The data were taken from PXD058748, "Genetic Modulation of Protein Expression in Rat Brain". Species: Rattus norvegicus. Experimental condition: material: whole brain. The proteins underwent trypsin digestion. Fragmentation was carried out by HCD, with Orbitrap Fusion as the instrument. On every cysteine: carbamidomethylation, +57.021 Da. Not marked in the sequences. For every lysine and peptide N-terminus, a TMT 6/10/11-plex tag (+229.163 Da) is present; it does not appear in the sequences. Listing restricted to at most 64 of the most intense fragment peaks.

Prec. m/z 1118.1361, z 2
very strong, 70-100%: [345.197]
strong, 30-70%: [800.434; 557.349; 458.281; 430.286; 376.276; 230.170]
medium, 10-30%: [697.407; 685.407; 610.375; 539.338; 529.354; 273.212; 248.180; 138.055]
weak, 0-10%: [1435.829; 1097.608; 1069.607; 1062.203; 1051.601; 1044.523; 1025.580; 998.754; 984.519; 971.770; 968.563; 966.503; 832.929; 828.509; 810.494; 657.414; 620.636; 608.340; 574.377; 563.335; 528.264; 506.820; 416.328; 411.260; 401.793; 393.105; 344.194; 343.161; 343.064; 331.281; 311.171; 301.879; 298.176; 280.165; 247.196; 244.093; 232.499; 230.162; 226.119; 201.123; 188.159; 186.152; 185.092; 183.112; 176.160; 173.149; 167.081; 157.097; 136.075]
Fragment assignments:
* 376.276 = y1
* 539.338 = y2
* 610.375 = y3
* 697.407 = y4
* 810.494 = y5
* 968.563 = y7
* 1025.580 = y8
* 1435.829 = y12
* 345.197 = b1
* 458.281 = b2
* 557.349 = b3
* 685.407 = b4
* 800.434 = b5
* 984.519 = b7
* 1097.608 = b8
* 966.503 = b7-18
* 430.286 = a2
* 529.354 = a3
* 657.414 = a4
* 1069.607 = a8
* 157.097 = internal PS-28
* 167.081 = internal PS-18
* 183.112 = internal SL-18
* 185.092 = internal PS
* 201.123 = internal SL
* 244.093 = internal QD
* 280.165 = internal PSL-18
* 298.176 = internal PSL
* 343.161 = internal VQD
* 411.260 = internal PSLL
* 136.075 = imm Y
* 230.170 = tag ion
Best match: DLVQDPSLLGGTISAYK
Est. probability: 99%
Bonds covered: 14 of 16
Source protein: Gephyrin (Gphn, Q03555)
Residues: 41-57
Species: Rattus norvegicus
Residues whose order the peaks leave open: P6-S7, G11-T12